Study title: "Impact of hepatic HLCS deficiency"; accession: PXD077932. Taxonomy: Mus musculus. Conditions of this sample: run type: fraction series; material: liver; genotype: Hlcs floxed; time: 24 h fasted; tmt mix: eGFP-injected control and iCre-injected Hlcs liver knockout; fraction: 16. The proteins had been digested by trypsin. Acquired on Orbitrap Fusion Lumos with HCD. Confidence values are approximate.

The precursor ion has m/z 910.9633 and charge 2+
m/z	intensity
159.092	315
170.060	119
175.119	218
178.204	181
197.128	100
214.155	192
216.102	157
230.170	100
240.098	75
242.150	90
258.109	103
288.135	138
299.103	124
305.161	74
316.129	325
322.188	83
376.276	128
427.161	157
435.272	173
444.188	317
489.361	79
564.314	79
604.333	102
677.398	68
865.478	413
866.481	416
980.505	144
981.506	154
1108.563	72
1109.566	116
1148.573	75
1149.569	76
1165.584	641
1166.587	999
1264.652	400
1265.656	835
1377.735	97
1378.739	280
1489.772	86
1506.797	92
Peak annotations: y1+ +R 175.119, y2+ +F 322.188, y3+ +I 435.272, y4+ +E 564.314, y5+ +L 677.398, y7+ +ST 865.478, y8+ +D 980.505, y9+ +Q 1108.563, y10+ +G 1165.584, y11+ +V 1264.652, y12+ +I 1377.735, b2+ +WE 316.129, b3+ +Q 444.188, y2-NH3+ 305.161, b3-NH3+ 427.161, a2+ 288.135, internal-QI-CO 214.155, internal-EQ-H2O 240.098, internal-QI 242.150, internal-EQ 258.109, imm(W) 159.092, y7+ 13C 866.481, y8+ 13C 981.506
First choice: WEQIVGQDSTLEIFR (secure, 99%)
Chemical formula: C82H125N21O26 | Calculated mass: 1819.9105 Da | Mass error: +0.9 ppm | Bond coverage: 12 of 14 | Protein match: Cytochrome P450 4A12A (Cyp4a12a, Q91WL5) | Protein's organism: Mus musculus